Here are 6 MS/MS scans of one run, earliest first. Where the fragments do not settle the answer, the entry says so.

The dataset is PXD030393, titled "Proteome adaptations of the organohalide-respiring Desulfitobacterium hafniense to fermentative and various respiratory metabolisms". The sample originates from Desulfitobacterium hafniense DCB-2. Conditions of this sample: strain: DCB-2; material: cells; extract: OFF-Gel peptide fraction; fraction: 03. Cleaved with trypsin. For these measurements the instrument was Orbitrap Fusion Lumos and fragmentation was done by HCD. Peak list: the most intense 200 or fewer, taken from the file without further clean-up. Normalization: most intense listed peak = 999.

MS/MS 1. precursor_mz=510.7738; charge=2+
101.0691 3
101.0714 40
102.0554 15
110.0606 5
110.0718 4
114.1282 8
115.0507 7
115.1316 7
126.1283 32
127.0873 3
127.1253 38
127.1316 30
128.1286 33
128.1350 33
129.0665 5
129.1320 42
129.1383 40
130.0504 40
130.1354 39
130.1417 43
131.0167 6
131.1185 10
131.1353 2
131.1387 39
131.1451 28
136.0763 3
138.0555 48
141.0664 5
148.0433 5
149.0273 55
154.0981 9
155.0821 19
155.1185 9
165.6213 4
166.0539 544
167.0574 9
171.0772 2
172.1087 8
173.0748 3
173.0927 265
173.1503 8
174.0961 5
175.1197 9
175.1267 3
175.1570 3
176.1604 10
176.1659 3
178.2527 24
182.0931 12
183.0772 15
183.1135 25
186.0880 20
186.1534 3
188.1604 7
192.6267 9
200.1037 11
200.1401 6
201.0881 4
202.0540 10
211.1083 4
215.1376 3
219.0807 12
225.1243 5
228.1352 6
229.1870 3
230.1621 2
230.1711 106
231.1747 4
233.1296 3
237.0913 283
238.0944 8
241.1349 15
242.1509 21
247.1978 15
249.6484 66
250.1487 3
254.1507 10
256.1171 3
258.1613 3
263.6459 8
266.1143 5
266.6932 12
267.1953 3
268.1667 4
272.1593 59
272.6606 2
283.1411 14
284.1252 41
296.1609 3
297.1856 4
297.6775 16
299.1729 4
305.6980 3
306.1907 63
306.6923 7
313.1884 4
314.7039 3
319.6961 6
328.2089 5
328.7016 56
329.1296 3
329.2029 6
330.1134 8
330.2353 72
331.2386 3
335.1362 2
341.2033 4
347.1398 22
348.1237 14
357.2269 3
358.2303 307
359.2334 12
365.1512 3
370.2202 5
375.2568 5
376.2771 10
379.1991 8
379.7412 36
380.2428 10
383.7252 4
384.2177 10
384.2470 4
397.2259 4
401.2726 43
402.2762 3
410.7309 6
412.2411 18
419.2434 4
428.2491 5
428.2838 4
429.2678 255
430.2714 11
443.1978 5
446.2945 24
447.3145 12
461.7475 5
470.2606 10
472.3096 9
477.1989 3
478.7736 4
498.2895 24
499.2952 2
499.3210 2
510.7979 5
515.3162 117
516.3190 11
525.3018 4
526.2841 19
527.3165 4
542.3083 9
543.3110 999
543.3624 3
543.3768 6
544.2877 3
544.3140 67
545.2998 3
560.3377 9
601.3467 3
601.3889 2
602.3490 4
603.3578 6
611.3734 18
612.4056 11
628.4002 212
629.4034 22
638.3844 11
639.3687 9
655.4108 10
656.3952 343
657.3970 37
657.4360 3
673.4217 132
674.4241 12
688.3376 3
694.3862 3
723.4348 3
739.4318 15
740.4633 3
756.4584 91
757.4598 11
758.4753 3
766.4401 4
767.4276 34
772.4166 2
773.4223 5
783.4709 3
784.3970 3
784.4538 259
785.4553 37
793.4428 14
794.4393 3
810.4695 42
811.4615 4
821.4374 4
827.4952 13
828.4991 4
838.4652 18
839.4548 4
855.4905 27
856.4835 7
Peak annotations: y1 +M(+15.99) 166.0539, y2 +A 237.0913, y3 +Q 365.1512, b1 +(+229.16)-Q 358.2303, b2 +A 429.2678, b3 +N 543.3110, b4 +L 656.3952, b5 +Q 784.4538, b6 +A 855.4905, y1-CH4SO 102.0554, y1-H2O 148.0433, y2-CH4SO 173.0927, y2-H2O 219.0807, y3-H2O 347.1398, y3-NH3 348.1237, b2-NH3 412.2411, b3-H2O 525.3018, b3-NH3 526.2841, b4-H2O 638.3844, b4-NH3 639.3687, b5-H2O 766.4401, b5-NH3 767.4276, b6-NH3 838.4652, a1 330.2353, a2 401.2726, a3 515.3162, a4 628.4002, a5 756.4584, a6 827.4952, precursor-CH4SO^2 478.7736, internal QA-CO 172.1087, internal AN 186.0880, internal QA 200.1037, internal NL-CO 200.1401, internal NL 228.1352, internal LQ 242.1509, internal ANL 299.1729, internal LQA 313.1884, imm Q 101.0714, whole tag 230.1711, reporter 126.1283, reporter 127.1253, reporter 127.1316, reporter 128.1286, reporter 128.1350, reporter 129.1320, reporter 129.1383, reporter 130.1354, reporter 130.1417, reporter 131.1353, reporter 131.1387, reporter 131.1451, y1 M+1 167.0574, y2-CH4SO M+1 174.0961, whole tag M+1 231.1747, y2 M+1 238.0944, a1 M+1 331.2386, b1 M+1 359.2334, a2 M+1 402.2762, b2 M+1 430.2714, a3 M+1 516.3190, a4 M+1 629.4034, b4 M+1 657.3970, a5 M+1 757.4598, b5 M+1 785.4553, a6 M+1 828.4991
Top candidate: (+229.16)-QANLQAM(+15.99)
Assignment confidence: secure, 99%

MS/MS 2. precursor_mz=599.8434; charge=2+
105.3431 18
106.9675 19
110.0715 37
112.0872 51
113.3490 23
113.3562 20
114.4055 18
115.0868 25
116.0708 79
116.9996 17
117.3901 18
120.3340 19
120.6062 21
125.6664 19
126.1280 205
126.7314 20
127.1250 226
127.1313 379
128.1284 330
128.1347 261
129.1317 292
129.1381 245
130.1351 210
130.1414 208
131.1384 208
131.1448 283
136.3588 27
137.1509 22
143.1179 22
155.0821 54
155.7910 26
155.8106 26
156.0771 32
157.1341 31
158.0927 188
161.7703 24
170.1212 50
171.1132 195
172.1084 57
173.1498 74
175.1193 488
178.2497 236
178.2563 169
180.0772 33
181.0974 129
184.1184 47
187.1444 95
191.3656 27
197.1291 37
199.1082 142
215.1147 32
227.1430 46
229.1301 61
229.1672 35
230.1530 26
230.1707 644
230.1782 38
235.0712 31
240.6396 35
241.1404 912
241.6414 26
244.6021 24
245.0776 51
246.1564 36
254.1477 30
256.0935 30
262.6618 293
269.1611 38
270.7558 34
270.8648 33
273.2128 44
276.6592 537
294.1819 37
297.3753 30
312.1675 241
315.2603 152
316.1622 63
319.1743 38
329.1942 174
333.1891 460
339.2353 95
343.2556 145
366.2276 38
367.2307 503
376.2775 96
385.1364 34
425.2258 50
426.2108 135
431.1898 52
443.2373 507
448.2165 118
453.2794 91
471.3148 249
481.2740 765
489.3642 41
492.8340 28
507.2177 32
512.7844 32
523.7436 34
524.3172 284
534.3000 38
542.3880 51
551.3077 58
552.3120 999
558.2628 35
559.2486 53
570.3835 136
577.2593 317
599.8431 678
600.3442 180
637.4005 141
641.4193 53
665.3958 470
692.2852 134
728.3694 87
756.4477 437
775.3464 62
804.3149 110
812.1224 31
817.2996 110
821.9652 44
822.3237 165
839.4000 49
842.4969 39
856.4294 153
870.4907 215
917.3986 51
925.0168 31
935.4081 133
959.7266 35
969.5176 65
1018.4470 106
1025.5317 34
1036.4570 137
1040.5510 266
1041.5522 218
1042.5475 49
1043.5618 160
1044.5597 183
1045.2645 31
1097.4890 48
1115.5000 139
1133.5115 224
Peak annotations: y1 +R 175.1193, y3 +PG 329.1942, y4 +N 443.2373, y5 +D 558.2628, y7 +VA 728.3694, y8 +Q 856.4294, b1 +(+229.16)-I 343.2556, b2 +Q 471.3148, b3 +V 570.3835, b4 +A 641.4193, b5 +D 756.4477, b6 +N 870.4907, y1-NH3 158.0927, y2-NH3 215.1147, y3-NH3 312.1675, y4-H2O 425.2258, y4-NH3 426.2108, y8-NH3 839.4000, a1 315.2603, a3 542.3880, a6 842.4969, precursor^2 599.8431, imm R-NH3 112.0872, whole tag 230.1707, reporter 126.1280, reporter 127.1250, reporter 127.1313, reporter 128.1284, reporter 128.1347, reporter 129.1317, reporter 129.1381, reporter 130.1351, reporter 130.1414, reporter 131.1384, reporter 131.1448, precursor^2 M+1 600.3442
Top candidate: (+229.16)-IQVADNPGR
Assignment confidence: secure, 99%

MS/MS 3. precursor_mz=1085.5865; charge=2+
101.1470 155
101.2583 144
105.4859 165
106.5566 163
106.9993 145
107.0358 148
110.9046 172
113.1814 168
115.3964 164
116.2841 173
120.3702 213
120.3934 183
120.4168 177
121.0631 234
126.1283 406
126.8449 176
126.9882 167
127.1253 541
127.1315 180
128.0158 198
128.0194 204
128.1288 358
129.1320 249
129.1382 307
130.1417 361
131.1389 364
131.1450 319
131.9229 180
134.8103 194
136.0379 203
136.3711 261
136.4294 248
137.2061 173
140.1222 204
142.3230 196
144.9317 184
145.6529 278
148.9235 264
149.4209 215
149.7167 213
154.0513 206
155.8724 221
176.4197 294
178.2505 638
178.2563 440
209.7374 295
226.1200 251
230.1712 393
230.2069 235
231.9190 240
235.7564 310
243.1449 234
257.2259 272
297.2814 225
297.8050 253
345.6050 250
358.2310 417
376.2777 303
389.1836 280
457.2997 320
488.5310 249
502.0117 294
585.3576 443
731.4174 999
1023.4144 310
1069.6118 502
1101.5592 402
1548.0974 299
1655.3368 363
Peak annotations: y1 +K(+229.16) 376.2777, y4 +PEE 731.4174, y7 +PQL 1069.6118, b1 +(+229.16)-Q 358.2310, b2 +V 457.2997, b3 +Q 585.3576, b7 1101.5592, whole tag 230.1712, reporter 126.1283, reporter 127.1253, reporter 127.1315, reporter 128.1288, reporter 129.1320, reporter 129.1382, reporter 130.1417, reporter 131.1389, reporter 131.1450
Top candidate: (+229.16)-QVQHYSEPQLPEEK(+229.16)
Assignment confidence: favoured, 80%

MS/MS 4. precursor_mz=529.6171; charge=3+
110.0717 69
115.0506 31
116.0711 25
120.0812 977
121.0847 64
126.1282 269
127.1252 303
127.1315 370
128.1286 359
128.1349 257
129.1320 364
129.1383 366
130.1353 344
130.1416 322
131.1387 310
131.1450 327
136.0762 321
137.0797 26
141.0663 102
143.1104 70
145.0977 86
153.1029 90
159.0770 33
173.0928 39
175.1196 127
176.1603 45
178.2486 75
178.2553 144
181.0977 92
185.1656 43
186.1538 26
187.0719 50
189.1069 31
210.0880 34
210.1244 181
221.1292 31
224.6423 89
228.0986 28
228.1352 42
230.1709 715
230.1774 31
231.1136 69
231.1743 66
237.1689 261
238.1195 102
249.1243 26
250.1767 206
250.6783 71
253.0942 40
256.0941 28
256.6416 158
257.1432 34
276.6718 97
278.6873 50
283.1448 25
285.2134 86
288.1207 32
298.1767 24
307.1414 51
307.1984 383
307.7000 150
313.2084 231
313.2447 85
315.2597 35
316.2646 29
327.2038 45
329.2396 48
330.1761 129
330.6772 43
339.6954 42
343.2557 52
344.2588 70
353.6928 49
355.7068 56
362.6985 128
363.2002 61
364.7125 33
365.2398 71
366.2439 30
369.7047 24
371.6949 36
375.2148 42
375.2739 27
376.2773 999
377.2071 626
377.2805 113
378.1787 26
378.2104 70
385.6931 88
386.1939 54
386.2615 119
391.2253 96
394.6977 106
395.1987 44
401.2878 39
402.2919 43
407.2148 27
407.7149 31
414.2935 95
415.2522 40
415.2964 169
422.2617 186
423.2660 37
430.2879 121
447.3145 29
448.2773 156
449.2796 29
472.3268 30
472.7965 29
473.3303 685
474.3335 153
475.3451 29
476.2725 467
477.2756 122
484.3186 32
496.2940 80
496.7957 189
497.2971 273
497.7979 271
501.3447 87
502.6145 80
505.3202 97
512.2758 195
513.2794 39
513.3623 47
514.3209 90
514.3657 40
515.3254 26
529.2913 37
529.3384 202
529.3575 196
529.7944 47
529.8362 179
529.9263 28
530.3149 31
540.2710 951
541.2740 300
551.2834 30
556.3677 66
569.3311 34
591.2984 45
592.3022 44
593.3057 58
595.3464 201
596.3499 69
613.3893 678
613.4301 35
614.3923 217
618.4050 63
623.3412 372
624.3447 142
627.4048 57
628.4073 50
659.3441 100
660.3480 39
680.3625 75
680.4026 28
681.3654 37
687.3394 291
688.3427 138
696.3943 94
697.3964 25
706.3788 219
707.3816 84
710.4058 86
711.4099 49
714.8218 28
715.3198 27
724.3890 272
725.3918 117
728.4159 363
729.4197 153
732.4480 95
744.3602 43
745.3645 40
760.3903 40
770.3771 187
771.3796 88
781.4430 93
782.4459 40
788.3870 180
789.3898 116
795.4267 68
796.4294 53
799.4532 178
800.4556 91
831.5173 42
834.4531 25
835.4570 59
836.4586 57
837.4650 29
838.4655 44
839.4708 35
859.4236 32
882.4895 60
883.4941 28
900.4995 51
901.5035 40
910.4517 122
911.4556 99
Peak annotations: y1 +K(+229.16) 376.2773, y2 +P 473.3303, y2^2 237.1689, y3 +T(-18.01) 556.3677, y3^2 278.6873, y4 +G 613.3893, y4^2 307.1984, y5 +D 728.4159, y5^2 364.7125, y6 +A 799.4532, y7 +T 900.4995, b1 +(+229.16)-M(+15.99) 377.2071, b2 +Y 540.2710, b3 +F 687.3394, b4 +T 788.3870, b5 +A 859.4236, y5-H2O 710.4058, y5-H2O^2 355.7068, y6-H2O 781.4430, y6-H2O^2 391.2253, y7-H2O 882.4895, b2-CH4SO 476.2725, b3-CH4SO 623.3412, b4-CH4SO 724.3890, b4-H2O 770.3771, b5-CH4SO 795.4267, b6-CH4SO 910.4517, a2 512.2758, a3 659.3441, a4 760.3903, internal GT(-18.01) 141.0663, internal TA-CO 145.0977, internal T(-18.01)P-CO 153.1029, internal AD-CO 159.0770, internal TA 173.0928, internal T(-18.01)P 181.0977, internal AD 187.0719, internal FT-CO 221.1292, internal FT-H2O 231.1136, internal GT(-18.01)P 238.1195, internal FT 249.1243, internal DGT(-18.01) 256.0941, internal TAD 288.1207, imm F 120.0812, imm Y 136.0762, whole tag 230.1709, reporter 126.1282, reporter 127.1252, reporter 127.1315, reporter 128.1286, reporter 128.1349, reporter 129.1320, reporter 129.1383, reporter 130.1353, reporter 130.1416, reporter 131.1387, reporter 131.1450, imm F M+1 121.0847, imm Y M+1 137.0797, whole tag M+1 231.1743, y4^2 M+1 307.7000, y1 M+1 377.2805, b1 M+1 378.2104, y2 M+1 474.3335, b2-CH4SO M+1 477.2756, a2 M+1 513.2794, b2 M+1 541.2740, y4 M+1 614.3923, b3-CH4SO M+1 624.3447, a3 M+1 660.3480, b3 M+1 688.3427, y5-H2O M+1 711.4099, b4-CH4SO M+1 725.3918, y5 M+1 729.4197, b4-H2O M+1 771.3796, y6-H2O M+1 782.4459, b4 M+1 789.3898, b5-CH4SO M+1 796.4294, y6 M+1 800.4556, y7-H2O M+1 883.4941, y7 M+1 901.5035, b6-CH4SO M+1 911.4556
Top candidate: (+229.16)-M(+15.99)YFTADGT(-18.01)PK(+229.16)
Assignment confidence: probable, 90%

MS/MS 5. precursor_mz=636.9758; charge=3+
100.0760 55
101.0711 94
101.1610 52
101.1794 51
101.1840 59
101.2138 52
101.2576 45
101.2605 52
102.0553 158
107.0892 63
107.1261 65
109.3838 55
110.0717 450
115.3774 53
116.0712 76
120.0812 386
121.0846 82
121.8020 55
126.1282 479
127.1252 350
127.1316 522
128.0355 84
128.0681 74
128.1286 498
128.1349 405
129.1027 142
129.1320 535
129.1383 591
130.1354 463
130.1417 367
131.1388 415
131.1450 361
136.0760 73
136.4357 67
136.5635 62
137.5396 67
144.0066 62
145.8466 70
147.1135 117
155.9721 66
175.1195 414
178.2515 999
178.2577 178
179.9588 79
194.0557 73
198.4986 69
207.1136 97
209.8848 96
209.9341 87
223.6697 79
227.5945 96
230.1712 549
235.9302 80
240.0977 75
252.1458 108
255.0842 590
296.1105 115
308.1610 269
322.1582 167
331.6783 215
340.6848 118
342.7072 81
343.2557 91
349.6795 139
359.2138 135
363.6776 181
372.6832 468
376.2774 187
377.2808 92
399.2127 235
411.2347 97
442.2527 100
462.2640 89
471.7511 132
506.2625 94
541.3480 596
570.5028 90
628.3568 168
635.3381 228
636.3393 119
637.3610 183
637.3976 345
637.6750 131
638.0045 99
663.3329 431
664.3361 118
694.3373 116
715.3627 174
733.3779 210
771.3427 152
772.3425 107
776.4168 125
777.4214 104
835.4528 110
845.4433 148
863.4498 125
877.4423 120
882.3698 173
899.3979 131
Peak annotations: y1 +R 175.1195, y3 +SH 399.2127, y6 +NEE 771.3427, y7 +Q 899.3979, b4 663.3329, b5 +L 776.4168, b6 +S 863.4498, y7-NH3 882.3698, b6-H2O 845.4433, a4 635.3381, a6 835.4528, imm Q 101.0711, imm E 102.0553, imm H 110.0717, imm F 120.0812, whole tag 230.1712, reporter 126.1282, reporter 127.1252, reporter 127.1316, reporter 128.1286, reporter 128.1349, reporter 129.1320, reporter 129.1383, reporter 130.1354, reporter 130.1417, reporter 131.1388, reporter 131.1450, imm F M+1 121.0846, a4 M+1 636.3393, b4 M+1 664.3361, y6 M+1 772.3425, b5 M+1 777.4214
Top candidate: (+229.16)-GW(+3.99)GELSFQNEESHR
Assignment confidence: probable, 85%

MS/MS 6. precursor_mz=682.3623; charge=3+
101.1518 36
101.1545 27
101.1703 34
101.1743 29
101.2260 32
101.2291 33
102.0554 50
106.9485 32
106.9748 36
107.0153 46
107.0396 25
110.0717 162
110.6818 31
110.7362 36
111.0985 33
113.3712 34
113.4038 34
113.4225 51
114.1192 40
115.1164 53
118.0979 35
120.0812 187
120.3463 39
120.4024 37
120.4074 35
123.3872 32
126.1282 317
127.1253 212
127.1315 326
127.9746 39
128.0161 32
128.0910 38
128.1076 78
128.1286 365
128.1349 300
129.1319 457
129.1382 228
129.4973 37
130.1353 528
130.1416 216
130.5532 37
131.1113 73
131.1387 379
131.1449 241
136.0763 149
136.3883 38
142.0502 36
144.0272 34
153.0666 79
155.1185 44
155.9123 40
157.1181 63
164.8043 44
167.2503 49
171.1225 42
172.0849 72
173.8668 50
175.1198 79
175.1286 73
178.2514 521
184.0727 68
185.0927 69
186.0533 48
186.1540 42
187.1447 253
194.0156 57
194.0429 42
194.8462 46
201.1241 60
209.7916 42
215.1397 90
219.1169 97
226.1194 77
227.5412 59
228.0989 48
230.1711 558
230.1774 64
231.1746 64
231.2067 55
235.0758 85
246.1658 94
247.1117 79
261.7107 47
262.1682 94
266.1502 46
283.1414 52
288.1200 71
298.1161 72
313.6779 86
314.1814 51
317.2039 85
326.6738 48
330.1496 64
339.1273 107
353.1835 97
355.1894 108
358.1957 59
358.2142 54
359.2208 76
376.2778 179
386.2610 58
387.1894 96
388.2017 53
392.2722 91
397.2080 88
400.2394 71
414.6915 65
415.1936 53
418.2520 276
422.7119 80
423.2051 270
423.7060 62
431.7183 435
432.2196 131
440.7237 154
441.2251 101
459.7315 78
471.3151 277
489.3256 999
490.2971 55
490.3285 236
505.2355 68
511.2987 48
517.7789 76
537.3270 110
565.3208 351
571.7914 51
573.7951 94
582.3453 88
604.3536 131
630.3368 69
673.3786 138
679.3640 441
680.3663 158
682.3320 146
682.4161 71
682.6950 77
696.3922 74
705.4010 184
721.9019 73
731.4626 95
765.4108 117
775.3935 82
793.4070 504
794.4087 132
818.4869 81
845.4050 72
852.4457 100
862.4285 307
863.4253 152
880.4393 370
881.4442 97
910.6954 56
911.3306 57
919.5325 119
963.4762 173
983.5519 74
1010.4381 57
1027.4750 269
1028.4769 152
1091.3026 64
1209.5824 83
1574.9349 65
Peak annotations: y1 +K(+229.16) 376.2778, y2 +P(+15.99) 489.3256, y3 +D 604.3536, y4 +T 705.4010, y5 +I 818.4869, y6 +T 919.5325, b1 +(+229.16)-S 317.2039, b2 +T 418.2520, b3 +F 565.3208, b4 +N 679.3640, b5 +N 793.4070, b6 +S 880.4393, b7 +M(+15.99) 1027.4750, y2-H2O 471.3151, b2-H2O 400.2394, b5-H2O 775.3935, b6-H2O 862.4285, b7-CH4SO 963.4762, b9-H2O 1209.5824, a3 537.3270, a5 765.4108, a6 852.4457, imm F 120.0812, whole tag 230.1711, reporter 126.1282, reporter 127.1253, reporter 127.1315, reporter 128.1286, reporter 128.1349, reporter 129.1319, reporter 129.1382, reporter 130.1353, reporter 130.1416, reporter 131.1387, reporter 131.1449, whole tag M+1 231.1746, y2 M+1 490.3285, b4 M+1 680.3663, b5 M+1 794.4087, b6-H2O M+1 863.4253, b6 M+1 881.4442, b7 M+1 1028.4769
Top candidate: (+229.16)-STFNNSM(+15.99)VTITDP(+15.99)K(+229.16)
Assignment confidence: probable, 90%